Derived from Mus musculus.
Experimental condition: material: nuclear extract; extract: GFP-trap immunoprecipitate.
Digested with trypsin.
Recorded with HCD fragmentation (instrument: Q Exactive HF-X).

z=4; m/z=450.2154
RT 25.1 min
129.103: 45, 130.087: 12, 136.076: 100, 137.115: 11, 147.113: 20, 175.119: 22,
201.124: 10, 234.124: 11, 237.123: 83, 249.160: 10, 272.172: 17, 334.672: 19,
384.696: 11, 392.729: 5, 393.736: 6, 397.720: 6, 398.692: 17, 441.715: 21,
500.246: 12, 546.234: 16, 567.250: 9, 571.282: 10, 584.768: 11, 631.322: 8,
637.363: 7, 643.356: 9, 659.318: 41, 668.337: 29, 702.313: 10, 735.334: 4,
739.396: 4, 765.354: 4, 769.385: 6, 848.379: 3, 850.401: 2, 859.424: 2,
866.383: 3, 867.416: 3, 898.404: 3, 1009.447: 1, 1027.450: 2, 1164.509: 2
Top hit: TYLQQHEETPASHEK [99%]
Modified residues: none
Elemental formula: C77H116N22O28
Calculated monoisotopic mass: 1796.8329 Da
Mass error: -0.2 ppm
Explained intensity: 55%
Cleavages seen: 5 of 14
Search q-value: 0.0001
Source protein: Protein Shroom2 (Shroom2, A2ALU4)
Residues: 539-553
Taxon: Mus musculus
Observed mass: 1796.832 Da
Residues whose order the peaks leave open: T1-E8, S12-E14
Ions assigned: 129.103 y1-H2O, 130.087 y1-NH3, 136.076 immonium Y, 147.113 y1, 237.123 a2, 334.672 y6(2+), 500.246 y4, 571.282 y5, 668.337 y6, 702.313 y12-NH3(2+), 769.385 y7